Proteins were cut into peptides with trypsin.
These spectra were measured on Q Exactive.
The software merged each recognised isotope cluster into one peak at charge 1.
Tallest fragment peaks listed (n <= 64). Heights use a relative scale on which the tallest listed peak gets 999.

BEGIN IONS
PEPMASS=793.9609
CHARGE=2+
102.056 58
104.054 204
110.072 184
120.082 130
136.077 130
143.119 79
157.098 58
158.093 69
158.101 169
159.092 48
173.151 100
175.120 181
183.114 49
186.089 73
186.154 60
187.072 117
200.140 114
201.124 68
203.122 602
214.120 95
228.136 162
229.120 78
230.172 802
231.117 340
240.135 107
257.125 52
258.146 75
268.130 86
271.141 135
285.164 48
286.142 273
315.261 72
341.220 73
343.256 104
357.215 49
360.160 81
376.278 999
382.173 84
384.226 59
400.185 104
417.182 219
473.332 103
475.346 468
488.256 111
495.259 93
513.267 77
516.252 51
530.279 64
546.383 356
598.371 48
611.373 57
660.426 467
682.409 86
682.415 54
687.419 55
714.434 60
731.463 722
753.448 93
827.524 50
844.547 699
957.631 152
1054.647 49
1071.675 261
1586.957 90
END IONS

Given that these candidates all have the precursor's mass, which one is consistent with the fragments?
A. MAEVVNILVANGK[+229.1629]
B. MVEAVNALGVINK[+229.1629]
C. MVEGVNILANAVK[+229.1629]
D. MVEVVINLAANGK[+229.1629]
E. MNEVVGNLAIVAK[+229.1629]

Choice C, MVEGVNILANAVK[+229.1629]. Matches (b and y ions) = 1 for A, 3 for B, 12 for C, 3 for D and 3 for E.

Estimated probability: 99%
Fragment matches: y1 +K[+229.1629] = 376.278; y2 +V = 475.346; y3 +A = 546.383; y4 +N = 660.426; y5 +A = 731.463; y6 +L = 844.547; y7 +I = 957.631; y8 +N = 1071.675; b2 +MV = 231.117; b3 +E = 360.160; b4 +G = 417.182; b5 +V = 516.252; y5-17 = 714.434; y6-17 = 827.524; y8-17 = 1054.647; a2 = 203.122; a5 = 488.256; internal-GV = 157.098; internal-AN-28 = 158.093; internal-AN = 186.089; internal-EG = 187.072; internal-NI-28 = 200.140; internal-VE-28 = 201.124; internal-VN = 214.120; internal-NI = 228.136; internal-VE = 229.120; internal-ANA = 257.125; internal-VEG-18 = 268.130; internal-GVN = 271.141; internal-VEG = 286.142; internal-NIL = 341.220; internal-GVNI = 384.226; internal-EGVN = 400.185; Imm-E = 102.056; Imm-M = 104.054; intact tag = 230.172